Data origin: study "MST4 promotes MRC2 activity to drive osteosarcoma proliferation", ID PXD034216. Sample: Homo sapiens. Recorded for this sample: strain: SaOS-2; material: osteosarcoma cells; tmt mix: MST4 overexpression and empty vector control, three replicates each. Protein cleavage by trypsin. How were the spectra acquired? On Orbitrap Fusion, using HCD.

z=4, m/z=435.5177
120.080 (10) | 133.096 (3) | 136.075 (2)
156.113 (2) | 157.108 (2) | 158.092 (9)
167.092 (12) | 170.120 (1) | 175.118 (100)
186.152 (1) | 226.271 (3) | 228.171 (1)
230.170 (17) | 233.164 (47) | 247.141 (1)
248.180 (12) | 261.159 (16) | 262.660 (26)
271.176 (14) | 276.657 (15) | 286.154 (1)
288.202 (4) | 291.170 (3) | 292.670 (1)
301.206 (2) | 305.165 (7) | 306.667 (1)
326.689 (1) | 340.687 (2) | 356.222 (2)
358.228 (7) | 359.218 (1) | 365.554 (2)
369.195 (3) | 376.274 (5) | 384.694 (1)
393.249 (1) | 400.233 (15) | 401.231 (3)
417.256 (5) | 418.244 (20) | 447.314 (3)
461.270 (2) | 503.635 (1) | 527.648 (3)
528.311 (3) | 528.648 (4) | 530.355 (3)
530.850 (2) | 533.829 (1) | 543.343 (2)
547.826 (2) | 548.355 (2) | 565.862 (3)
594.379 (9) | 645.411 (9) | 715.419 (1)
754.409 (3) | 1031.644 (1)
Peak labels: tag ion = 230.17, b3++ = 276.66, b1 = 301.21, b4++ = 305.17, b5++ = 340.69, b2 = 358.23, b7+++ = 365.55, b6++ = 369.20, y1 = 376.27, y2 = 447.31, y6++ = 530.36, b7++ = 547.83, y3 = 548.36, y7++ = 565.86, y8++ = 594.38, y4 = 645.41
Peptide call: (tmt)-AGH(cam)GAGK(tmt)PTAK(tmt), very likely, 90%
Elemental formula: C68[13C]12H134N19[15N]3O20
Theoretical neutral mass: 1738.0458 Da
Error: -2.4 ppm
Bonds covered: 10 of 10
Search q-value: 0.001
Protein: Prolyl endopeptidase (PREP, P48147)
Protein positions: 678-688
Organism: Homo sapiens
Order taken from the database: none